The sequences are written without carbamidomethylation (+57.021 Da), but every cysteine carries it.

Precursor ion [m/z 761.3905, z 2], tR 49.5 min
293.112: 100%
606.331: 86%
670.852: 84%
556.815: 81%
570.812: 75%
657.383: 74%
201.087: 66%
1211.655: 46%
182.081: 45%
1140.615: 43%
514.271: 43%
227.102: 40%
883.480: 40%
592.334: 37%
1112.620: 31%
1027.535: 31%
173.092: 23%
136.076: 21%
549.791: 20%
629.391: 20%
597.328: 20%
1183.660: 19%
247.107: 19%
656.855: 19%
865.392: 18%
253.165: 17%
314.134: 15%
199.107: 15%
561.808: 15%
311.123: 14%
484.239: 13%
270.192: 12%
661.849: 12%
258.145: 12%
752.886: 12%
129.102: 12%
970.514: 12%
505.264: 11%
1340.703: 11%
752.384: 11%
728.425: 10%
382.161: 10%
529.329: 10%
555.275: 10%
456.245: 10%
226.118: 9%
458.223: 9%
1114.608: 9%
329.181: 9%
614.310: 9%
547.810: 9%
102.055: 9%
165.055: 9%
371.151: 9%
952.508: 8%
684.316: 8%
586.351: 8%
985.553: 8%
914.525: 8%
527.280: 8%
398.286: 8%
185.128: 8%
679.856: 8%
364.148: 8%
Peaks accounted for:
182.081	y1+ +Y
311.123	y2+ +E
382.161	y3+ +A
865.392	y8+
270.192	b2+ +LR
398.286	b3+ +K
529.329	b4+ +M
586.351	b5+ +G
657.383	b6+ +A
883.480	b8+ +PE
970.514	b9+ +S
1027.535	b10+ +G
514.271	b10++
1140.615	b11+ +L
570.812	b11++
1211.655	b12+ +A
606.331	b12++
1340.703	b13+ +E
670.852	b13++
293.112	y2-H2O+
364.148	y3-H2O+
253.165	b2-NH3+
952.508	b9-H2O+
505.264	b10-H2O++
561.808	b11-H2O++
597.328	b12-H2O++
661.849	b13-H2O++
629.391	a6+
1112.620	a11+
1183.660	a12+
752.384	prec-H2O++
173.092	internal AE-CO
185.128	internal LA
199.107	internal PE-CO
201.087	internal AE
226.118	internal GAP
227.102	internal PE
258.145	internal SGL
314.134	internal PES
329.181	internal SGLA
484.239	internal PESGL
555.275	internal PESGLA
102.055	immonium E
136.076	immonium Y
752.886	prec-H2O++ M+1
Proposed sequence: LRKMGAPESGLAEY [0.99]
Mods: none; Chemical formula: C66H108N18O21S; Theoretical neutral mass: 1520.7657 Da; Backbone bonds with an ion: 11 of 13; Protein: Ferritin heavy chain (FTH1, P02794); Peptide ends: one end was not made by the enzyme; Order taken from the database: L1-R2, P7-E8

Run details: Species of origin: Homo sapiens. Sample conditions: material: prefrontal cortex, sarkosyl-insoluble filament extract; clinical group: FTLD-TDP type C; extract: sarkosyl-insoluble, chymotrypsin digest; fraction: 4. The proteins had been digested by chymotrypsin. Which instrument and fragmentation? Q Exactive Plus and HCD.